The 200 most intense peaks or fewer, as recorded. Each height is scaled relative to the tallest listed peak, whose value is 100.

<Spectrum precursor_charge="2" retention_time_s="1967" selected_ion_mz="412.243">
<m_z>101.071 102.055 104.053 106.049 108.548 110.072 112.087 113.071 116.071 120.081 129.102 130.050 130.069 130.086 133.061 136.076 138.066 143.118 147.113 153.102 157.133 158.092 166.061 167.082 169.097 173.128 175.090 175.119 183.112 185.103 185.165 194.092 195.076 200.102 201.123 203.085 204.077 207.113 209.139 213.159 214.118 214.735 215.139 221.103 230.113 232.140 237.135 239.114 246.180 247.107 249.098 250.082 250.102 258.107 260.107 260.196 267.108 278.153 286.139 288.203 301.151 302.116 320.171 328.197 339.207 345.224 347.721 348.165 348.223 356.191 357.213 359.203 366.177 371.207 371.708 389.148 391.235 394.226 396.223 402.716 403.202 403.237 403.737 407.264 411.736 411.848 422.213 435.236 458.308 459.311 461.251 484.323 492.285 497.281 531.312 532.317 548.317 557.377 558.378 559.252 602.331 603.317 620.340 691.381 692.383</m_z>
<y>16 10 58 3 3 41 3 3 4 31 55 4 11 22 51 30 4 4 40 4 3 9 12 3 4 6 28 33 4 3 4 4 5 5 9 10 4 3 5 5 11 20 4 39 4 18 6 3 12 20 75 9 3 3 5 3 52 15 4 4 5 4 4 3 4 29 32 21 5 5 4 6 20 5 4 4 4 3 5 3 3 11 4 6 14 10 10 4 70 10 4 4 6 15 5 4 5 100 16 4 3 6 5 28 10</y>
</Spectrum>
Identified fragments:
* 175.119 = y1 +R
* 232.140 = y2 +G
* 345.224 = y3 +L
* 458.308 = y4 +L
* 557.377 = y5 +V
* 347.721 = y6²⁺ +H
* 267.108 = b2 +EH
* 366.177 = b3 +V
* 158.092 = y1-NH3
* 328.197 = y3-NH3
* 339.207 = y6-NH3²⁺
* 249.098 = b2-H2O
* 348.165 = b3-H2O
* 461.251 = b4-H2O
* 102.055 = a1
* 239.114 = a2
* 403.237 = prec-H2O²⁺
* 185.165 = int. VL-CO
* 209.139 = int. HV-CO
* 213.159 = int. VL
* 237.135 = int. HV
* 110.072 = H immonium
* 112.087 = R-NH3 immonium
* 250.102 = b2-H2O M+1
* 348.223 = y6²⁺ M+1
* 403.737 = prec-H2O²⁺ M+1
* 459.311 = y4 M+1
* 558.378 = y5 M+1
Assignment: EHVLLGR
P(correct): 99%
Other contenders: none
Formula: C36H62N12O10; From protein: Rho guanine nucleotide exchange factor 40 (Arhgef40, Q3UPH7); Residues: 1054-1060; Observed mass: 822.471 Da; Order taken from the database: none

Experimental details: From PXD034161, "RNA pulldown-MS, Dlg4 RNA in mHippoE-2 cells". Biological source: Mus musculus. Sample details: strain: mHippoE-2; material: hippocampal cell line lysate; extract: RNA pulldown, streptavidin-agarose, biotin elution. Protease for the digest: trypsin. Measured on Q Exactive HF.